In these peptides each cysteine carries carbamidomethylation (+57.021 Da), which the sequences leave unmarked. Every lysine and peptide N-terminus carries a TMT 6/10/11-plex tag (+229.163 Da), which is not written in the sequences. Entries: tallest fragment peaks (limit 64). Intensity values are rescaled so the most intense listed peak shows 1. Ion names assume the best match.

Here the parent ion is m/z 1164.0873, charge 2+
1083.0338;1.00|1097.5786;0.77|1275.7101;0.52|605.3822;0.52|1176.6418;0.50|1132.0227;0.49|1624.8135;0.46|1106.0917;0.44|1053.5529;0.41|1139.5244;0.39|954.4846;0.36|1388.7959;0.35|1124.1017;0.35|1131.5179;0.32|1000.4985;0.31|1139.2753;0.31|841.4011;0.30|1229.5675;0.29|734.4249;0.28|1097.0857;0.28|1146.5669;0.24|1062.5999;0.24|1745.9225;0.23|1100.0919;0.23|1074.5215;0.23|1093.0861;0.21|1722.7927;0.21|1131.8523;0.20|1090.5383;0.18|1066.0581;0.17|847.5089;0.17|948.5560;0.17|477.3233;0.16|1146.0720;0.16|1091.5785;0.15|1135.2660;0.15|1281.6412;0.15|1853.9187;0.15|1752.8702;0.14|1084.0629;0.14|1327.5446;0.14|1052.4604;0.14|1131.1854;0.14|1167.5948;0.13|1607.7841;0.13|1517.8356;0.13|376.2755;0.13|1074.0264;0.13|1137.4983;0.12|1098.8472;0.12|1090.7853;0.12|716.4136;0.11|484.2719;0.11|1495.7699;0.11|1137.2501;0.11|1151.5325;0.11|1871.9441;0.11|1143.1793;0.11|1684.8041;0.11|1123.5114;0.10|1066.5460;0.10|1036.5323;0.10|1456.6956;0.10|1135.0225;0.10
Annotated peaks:
376.2755 y1
477.3233 y2
484.2719 b4-H3PO4
605.3822 y4
716.4136 y5-H2O
734.4249 y5
841.4011 b7-H3PO4
847.5089 y6
948.5560 y7
954.4846 b8-H3PO4
1052.4604 b8
1053.5529 b9-H3PO4
1062.5999 y8
1151.5325 b9
1167.5948 b10-H3PO4
1176.6418 y9
1275.7101 y10
1281.6412 b11-H3PO4
1388.7959 y11
1495.7699 b13-H3PO4
1517.8356 y12
1624.8135 b14-H3PO4
1722.7927 b14
1745.9225 y14
1752.8702 b16-H3PO4
1853.9187 b17-H3PO4
Possible sequences:
- GAGS(+79.97)NNEIVNNTLEGATK | high
Modifications: phosphorylation on S4; Monoisotopic mass: 2326.1572 Da; Mass error: +1.2 ppm; Explained intensity: 42%; Cleavages seen: 12 of 17; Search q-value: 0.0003; Organism: Plasmodium falciparum; Neutral mass: 2326.160 Da; Residues the ladder does not order: G1-S4, G15-A16

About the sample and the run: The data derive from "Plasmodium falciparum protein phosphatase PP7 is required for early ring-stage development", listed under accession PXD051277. The sample was taken from Plasmodium falciparum 3D7. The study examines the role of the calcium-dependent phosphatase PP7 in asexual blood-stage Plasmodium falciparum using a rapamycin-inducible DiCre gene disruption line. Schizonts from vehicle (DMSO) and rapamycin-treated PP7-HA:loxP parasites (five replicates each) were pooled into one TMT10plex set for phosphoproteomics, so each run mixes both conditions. The sample: strain: 3D7 DiCre PP7-HA:loxP; material: schizonts (saponin-lysed parasite pellet); medium: RPMI 1640 with Albumax II in human erythrocytes; extract: SMOAC phosphopeptide enrichment, basic reversed-phase fractionation; tmt channels: vehicle (DMSO) vs rapamycin-induced PP7 disruption, 5 each; fraction: fraction 4. The digest was prepared with trypsin. The instrument was Orbitrap Eclipse, and the fragmentation method was CID.